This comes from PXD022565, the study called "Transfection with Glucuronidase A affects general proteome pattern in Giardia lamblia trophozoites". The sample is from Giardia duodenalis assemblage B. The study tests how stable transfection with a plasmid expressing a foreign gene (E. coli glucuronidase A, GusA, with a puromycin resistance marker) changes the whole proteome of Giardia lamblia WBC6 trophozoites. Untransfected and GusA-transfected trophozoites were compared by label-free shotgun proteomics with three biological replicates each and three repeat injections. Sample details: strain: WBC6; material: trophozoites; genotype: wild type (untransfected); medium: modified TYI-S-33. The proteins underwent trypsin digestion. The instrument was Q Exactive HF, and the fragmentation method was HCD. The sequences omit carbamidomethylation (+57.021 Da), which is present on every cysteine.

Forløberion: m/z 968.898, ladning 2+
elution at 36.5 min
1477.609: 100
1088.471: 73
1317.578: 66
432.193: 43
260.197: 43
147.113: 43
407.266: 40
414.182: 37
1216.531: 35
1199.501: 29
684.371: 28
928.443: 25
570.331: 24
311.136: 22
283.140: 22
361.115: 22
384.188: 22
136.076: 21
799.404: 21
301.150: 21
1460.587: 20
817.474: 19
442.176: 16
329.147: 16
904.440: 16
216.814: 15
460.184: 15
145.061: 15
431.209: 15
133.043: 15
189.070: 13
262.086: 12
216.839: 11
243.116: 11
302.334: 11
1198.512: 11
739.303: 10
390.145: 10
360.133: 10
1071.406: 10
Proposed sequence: MGN(+0.98)GVCTQCEDNYFLK - 95%
PTMs: deamidation on N3; Molecular formula: C80H121N21O29S3; Calculated mass: 1935.7801 Da; Share of listed intensity explained: 75%; Backbone bonds with an ion: 13 of 15
What each peak is:
1477.609: 100 (y11)
1088.471: 73 (y8)
1317.578: 66 (y10)
432.193: 43 (a5)
260.197: 43 (y2)
147.113: 43 (y1)
407.266: 40 (y3)
414.182: 37 (n/a)
1216.531: 35 (y9)
1199.501: 29 (y9-NH3)
684.371: 28 (y5)
928.443: 25 (y7)
570.331: 24 (y4)
311.136: 22 (n/a)
283.140: 22 (n/a)
361.115: 22 (b4)
384.188: 22 (n/a)
136.076: 21 (imm(Y))
799.404: 21 (y6)
301.150: 21 (n/a)
1460.587: 20 (y11-NH3)
817.474: 19 (n/a)
442.176: 16 (b5-H2O)
329.147: 16 (internal-GN(+0.98)GV)
904.440: 16 (n/a)
216.814: 15 (n/a)
460.184: 15 (b5)
145.061: 15 (n/a)
431.209: 15 (n/a)
133.043: 15 (imm(C(cam)))
189.070: 13 (b2)
262.086: 12 (internal-CT)
216.839: 11 (n/a)
243.116: 11 (n/a)
302.334: 11 (n/a)
1198.512: 11 (y9-H2O)
739.303: 10 (y11++)
390.145: 10 (internal-CTQ)
360.133: 10 (n/a)
1071.406: 10 (n/a)